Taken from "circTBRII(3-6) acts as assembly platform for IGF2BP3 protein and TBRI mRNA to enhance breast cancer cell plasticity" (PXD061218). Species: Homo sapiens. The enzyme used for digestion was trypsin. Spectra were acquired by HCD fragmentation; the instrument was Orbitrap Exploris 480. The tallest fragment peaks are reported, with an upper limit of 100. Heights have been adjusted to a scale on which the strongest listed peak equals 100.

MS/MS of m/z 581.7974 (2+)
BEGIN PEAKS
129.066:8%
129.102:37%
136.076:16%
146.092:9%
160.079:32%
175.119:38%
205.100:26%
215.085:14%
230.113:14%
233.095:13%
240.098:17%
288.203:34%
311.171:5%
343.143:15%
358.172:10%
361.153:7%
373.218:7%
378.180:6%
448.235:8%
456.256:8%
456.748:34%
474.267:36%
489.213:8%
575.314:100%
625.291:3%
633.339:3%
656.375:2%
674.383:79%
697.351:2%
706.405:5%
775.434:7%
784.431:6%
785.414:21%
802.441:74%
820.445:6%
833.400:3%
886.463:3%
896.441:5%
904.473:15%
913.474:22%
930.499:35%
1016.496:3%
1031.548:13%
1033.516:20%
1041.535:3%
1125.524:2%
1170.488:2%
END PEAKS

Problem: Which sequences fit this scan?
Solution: MTQQVTGELR 99%

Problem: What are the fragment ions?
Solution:
mz,ion
175.119,y1+
205.100,a2+
215.085,b2-H2O+
230.113,int. TQ
233.095,b2+
288.203,y2+
343.143,b3-H2O+
358.172,int. TQQ
361.153,b3+
456.256,y4-H2O+
456.748,y8-H2O++
474.267,y4+
489.213,b4+
575.314,y5+
656.375,y6-H2O+
674.383,y6+
784.431,y7-H2O+
785.414,y7-NH3+
802.441,y7+
913.474,y8-NH3+
930.499,y8+
1031.548,y9+

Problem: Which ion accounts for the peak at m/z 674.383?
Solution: The peak at m/z 674.383 belongs to y6+, i.e. the last 6 residues (VTGELR), charge 1+.

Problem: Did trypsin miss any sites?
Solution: None.

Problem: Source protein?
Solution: Bifunctional 3'-5' exonuclease/ATP-dependent helicase WRN (WRN, Q14191), residues 776 to 785.

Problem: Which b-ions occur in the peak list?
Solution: b2, b3 and b4.